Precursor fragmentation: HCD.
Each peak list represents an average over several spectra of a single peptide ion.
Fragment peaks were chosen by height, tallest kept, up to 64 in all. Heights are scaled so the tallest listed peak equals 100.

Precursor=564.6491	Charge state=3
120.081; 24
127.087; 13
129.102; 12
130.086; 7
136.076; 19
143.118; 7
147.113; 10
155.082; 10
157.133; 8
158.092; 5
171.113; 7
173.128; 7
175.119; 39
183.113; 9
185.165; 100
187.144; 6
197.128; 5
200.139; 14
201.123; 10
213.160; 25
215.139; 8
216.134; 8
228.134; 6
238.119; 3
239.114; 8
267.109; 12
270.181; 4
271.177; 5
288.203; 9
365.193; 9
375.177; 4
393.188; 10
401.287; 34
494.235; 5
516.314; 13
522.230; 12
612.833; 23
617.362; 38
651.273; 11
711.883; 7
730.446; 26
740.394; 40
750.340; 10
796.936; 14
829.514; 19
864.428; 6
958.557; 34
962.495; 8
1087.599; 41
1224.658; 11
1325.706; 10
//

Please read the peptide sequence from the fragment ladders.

Since the precursor at m/z 564.6491 has charge 3+, its neutral mass is 1690.925 Da.

For the y series, read from the C-terminus and start from water plus a proton (19.018):
y1 175.119: +156.101 = R
y2 288.203: +113.084 = L/I
y3 401.287: +113.084 = L/I
y4 516.314: +115.027 = D
y5 617.362: +101.048 = T
y6 730.446: +113.084 = L/I
y7 829.514: +99.068 = V
y8 958.557: +129.043 = E
y9 1087.599: +129.042 = E
y10 1224.658: +137.059 = H
y11 1325.706: +101.048 = T
Spacing between the final y ion and MH+: 366.23 = a stretch that the mass alone does not identify

b series | from N-terminus | start H+ (1.007):
b2 213.160: +212.153 = a gap that may be L/I + V (this step gives no order)
b3 270.181: +57.021 = G
b(n) 962.495: +692.314 = a stretch that the mass alone does not identify

b 270.181 plus y 1325.706 differs from the neutral mass plus two protons by 97.05 = P

From these steps alone: <212.153>GPTHEEVLTDLLR. Each L may be isoleucine.

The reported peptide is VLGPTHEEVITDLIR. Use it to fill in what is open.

VL weighs 212.152, for the gap of 212.153.
Calculated mass 1690.925 Da; observed 1690.925 Da.

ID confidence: confident
Fragment matches:
m/z 175.119: y1 +R
m/z 288.203: y2 +I
m/z 401.287: y3 +L
m/z 516.314: y4 +D
m/z 617.362: y5 +T
m/z 730.446: y6 +I
m/z 829.514: y7 +V
m/z 958.557: y8 +E
m/z 1087.599: y9 +E
m/z 1224.658: y10 +H
m/z 612.833: y10 2+
m/z 1325.706: y11 +T
m/z 711.883: y12 2+ +P
m/z 740.394: y13 2+ +G
m/z 796.936: y14 2+ +L
m/z 213.160: b2 +VL
m/z 270.181: b3 +G
m/z 962.495: b9
m/z 158.092: y1-NH3
m/z 271.177: y2-NH3
m/z 185.165: a2
m/z 127.087: GP-CO internal
m/z 143.118: LG-CO internal
m/z 155.082: GP internal
m/z 171.113: LG internal
m/z 187.144: IT-CO internal
m/z 197.128: IT-H2O internal
m/z 215.139: IT internal
m/z 239.114: TH internal
m/z 267.109: HE internal
m/z 393.188: GPTH internal